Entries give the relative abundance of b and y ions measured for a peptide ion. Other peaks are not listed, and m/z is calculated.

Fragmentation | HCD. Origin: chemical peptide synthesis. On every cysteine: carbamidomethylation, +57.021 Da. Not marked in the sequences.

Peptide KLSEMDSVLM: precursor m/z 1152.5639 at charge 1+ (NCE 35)
150.058 / 50 y1
242.186 / 250 b2
263.142 / 100 y2
329.218 / 300 b3
458.261 / 320 b4
589.301 / 480 b5
704.328 / 1000 b6
791.360 / 640 b7
890.429 / 970 b8
1003.513 / 460 b9

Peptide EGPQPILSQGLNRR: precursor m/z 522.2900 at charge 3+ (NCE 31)
175.119 / 10 y1
415.733 / 30 y7++
472.275 / 70 y8++
528.817 / 50 y9++
577.344 / 1000 y10++
641.373 / 40 y11++
689.899 / 40 y12++
718.410 / 10 y13++

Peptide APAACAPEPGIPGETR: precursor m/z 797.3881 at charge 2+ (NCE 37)
169.097 / 350 b2
175.119 / 170 y1
240.134 / 580 b3
276.167 / 280 y2
311.171 / 230 b4
471.202 / 150 b5
542.239 / 280 b6
559.283 / 470 y5
672.367 / 40 y6
729.389 / 50 y7
826.442 / 840 y8
955.484 / 50 y9
1035.493 / 40 b11
1052.537 / 1000 y10
1123.574 / 310 y11
1283.605 / 240 y12
1354.642 / 110 y13
1425.679 / 110 y14

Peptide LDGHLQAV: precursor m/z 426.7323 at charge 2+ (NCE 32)
118.086 / 770 y1
189.123 / 430 y2
229.118 / 120 b2
268.645 / 10 b5++
317.182 / 30 y3
332.674 / 80 b6++
423.199 / 1000 b4
430.266 / 20 y4
536.283 / 470 b5
567.325 / 50 y5
624.346 / 90 y6
664.341 / 460 b6
735.378 / 200 b7
739.373 / 210 y7

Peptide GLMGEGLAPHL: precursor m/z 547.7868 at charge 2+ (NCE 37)
132.102 / 30 y1
171.113 / 160 b2
269.161 / 420 y2
359.175 / 20 b4
366.214 / 1000 y3
437.251 / 160 y4
550.335 / 30 y5
607.356 / 170 y6
736.399 / 60 y7
793.420 / 300 y8
924.461 / 80 y9

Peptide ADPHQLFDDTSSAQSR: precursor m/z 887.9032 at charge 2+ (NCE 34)
175.119 / 190 y1
187.071 / 10 b2
262.151 / 70 y2
284.124 / 50 b3
390.210 / 50 y3
421.183 / 170 b4
461.247 / 80 y4
548.279 / 80 y5
549.242 / 140 b5
635.311 / 140 y6
662.326 / 50 b6
736.358 / 760 y7
746.345 / 260 y13++
794.871 / 170 y14++
851.385 / 580 y8
852.385 / 90 y15++
966.412 / 400 y9
1113.481 / 850 y10
1226.565 / 1000 y11
1354.623 / 520 y12
1491.682 / 90 y13
1588.735 / 10 y14

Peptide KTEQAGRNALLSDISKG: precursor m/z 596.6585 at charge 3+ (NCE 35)
204.134 / 615 y2
230.150 / 77 b2
291.166 / 423 y3
359.193 / 38 b3
404.250 / 154 y4
478.749 / 154 b9++
519.277 / 77 y5
535.291 / 346 b10++
591.833 / 269 b11++
606.309 / 77 y6
635.349 / 77 b12++
651.362 / 77 y13++
692.863 / 1000 b13++
715.392 / 38 y14++
719.393 / 77 y7
749.405 / 77 b14++
771.411 / 77 b7
779.913 / 115 y15++
792.921 / 77 b15++
830.437 / 154 y16++
1069.575 / 38 b10
1384.718 / 77 b13

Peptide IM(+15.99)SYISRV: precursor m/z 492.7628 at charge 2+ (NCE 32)
118.086 / 30 y1
261.127 / 170 b2
274.187 / 20 y2
348.159 / 30 b3
361.219 / 140 y3
434.223 / 20 b7++
436.221 / 40 y7++
474.303 / 200 y4
511.222 / 10 b4
637.367 / 170 y5
724.399 / 1000 y6
871.434 / 200 y7

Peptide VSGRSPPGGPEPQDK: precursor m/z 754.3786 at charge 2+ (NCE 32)
147.113 / 140 y1
187.108 / 10 b2
262.140 / 190 y2
390.198 / 30 y3
400.230 / 140 b4
446.735 / 20 b10++
487.251 / 980 y4
511.251 / 70 y10++
559.783 / 20 b12++
584.315 / 20 b6
616.294 / 10 y5
623.812 / 20 b13++
661.328 / 80 y13++
681.326 / 70 b14++
704.844 / 120 y14++
713.346 / 60 y6
738.389 / 100 b8
770.368 / 60 y7
795.411 / 140 b9
827.389 / 50 y8
892.464 / 30 b10
924.442 / 70 y9
1021.506 / 1000 b11
1108.527 / 70 y11
1246.617 / 110 b13
1361.644 / 140 b14

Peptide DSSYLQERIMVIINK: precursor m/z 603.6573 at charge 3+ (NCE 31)
147.113 / 180 y1
203.066 / 260 b2
244.166 / 20 y4++
261.156 / 370 y2
290.098 / 50 b3
374.240 / 200 y3
453.162 / 20 b4
487.324 / 120 y4
493.813 / 70 y8++
558.334 / 190 y9++
586.392 / 100 y5
622.363 / 580 y10++
678.905 / 1000 y11++
717.433 / 80 y6
760.437 / 550 y12++
803.953 / 840 y13++
830.517 / 50 y7
847.469 / 30 y14++
979.448 / 40 b8

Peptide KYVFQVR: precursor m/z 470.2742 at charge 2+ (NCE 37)
175.119 / 374 y1
274.187 / 61 y2
292.166 / 61 b2
391.234 / 30 b3
402.246 / 101 y3
549.314 / 525 y4
648.383 / 1000 y5
811.446 / 838 y6